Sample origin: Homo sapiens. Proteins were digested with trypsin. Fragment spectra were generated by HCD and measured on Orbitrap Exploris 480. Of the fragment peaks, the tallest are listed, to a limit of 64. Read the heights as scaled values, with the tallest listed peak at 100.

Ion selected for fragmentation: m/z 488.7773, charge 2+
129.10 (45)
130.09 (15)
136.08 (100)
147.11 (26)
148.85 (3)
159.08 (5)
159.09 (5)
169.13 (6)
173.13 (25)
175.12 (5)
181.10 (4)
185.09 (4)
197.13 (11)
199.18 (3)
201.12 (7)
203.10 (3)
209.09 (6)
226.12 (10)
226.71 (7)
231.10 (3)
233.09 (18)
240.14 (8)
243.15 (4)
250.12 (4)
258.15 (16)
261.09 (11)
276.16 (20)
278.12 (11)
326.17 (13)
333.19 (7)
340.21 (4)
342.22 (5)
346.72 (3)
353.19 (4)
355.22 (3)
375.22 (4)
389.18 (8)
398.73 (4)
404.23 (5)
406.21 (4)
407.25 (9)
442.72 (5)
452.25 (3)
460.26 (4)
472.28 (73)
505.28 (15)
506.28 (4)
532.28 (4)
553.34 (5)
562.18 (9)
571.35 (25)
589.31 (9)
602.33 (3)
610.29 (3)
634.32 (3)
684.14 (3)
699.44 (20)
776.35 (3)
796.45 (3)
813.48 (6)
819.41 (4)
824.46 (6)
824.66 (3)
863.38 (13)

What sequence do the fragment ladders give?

The precursor sits at m/z 488.7773 with charge 2+, so the neutral mass is 975.540 Da.

Starting from water plus a proton (19.018), the y series reads from the C-terminus:
y1 147.11: +128.09 = K
y2 276.16: +129.05 = E
y3 375.22: +99.06 = V
y4 472.28: +97.06 = P
y5 571.35: +99.07 = V
y6 699.44: +128.09 = K
y7 813.48: +114.04 = N
Intact peptide (MH+) less the final y ion: 163.07 = Y

The b series goes from the N-terminus, and its starting value is a proton (1.007):
b2 278.12: +277.11 = tentatively N + Y, order unknown
b3 406.21: +128.09 = K
b4 505.28: +99.07 = V
b5 602.33: +97.05 = P
MH+ minus water minus the last b ion: 356.21 = a stretch that the mass alone does not identify

Answer: the peptide is YNKVPVEK, with calculated mass 975.539 Da.

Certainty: almost certain
Ion assignments: 129.10 = y1-H2O+ | 130.09 = y1-NH3+ | 136.08 = immonium Y | 147.11 = y1+ | 169.13 = int(VP-CO) | 197.13 = int(VP) | 243.15 = int(NK) | 250.12 = a2+ | 258.15 = y2-H2O+ | 261.09 = b2-NH3+ | 276.16 = y2+ | 278.12 = b2+ | 326.17 = int(PVE) | 342.22 = int(NKV) | 375.22 = y3+ | 389.18 = b3-NH3+ | 398.73 = y7-NH3++ | 406.21 = b3+ | 407.25 = y7++ | 472.28 = y4+ | 505.28 = b4+ | 553.34 = y5-H2O+ | 571.35 = y5+ | 602.33 = b5+ | 699.44 = y6+ | 796.45 = y7-NH3+ | 813.48 = y7+